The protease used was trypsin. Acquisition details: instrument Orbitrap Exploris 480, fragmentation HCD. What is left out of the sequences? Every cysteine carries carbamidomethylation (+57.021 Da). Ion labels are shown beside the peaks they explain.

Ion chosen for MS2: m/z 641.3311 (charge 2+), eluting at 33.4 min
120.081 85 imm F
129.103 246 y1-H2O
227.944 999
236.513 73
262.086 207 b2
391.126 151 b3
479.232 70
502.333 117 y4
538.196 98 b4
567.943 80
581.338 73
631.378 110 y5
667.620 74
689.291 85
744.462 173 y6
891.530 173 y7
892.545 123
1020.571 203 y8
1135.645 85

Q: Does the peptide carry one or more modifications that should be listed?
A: Yes, namely oxidation on M1.

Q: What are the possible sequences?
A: M(ox)NEFLENLKK (0.99)

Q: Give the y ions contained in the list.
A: y4, y5, y6, y7 and y8.

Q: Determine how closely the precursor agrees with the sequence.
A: The calculated value is m/z 641.3290, and the resulting error is +3.3 ppm.

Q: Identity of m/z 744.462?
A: Identity of m/z 744.462: y6 - the last 6 residues (LENLKK), charge 1+.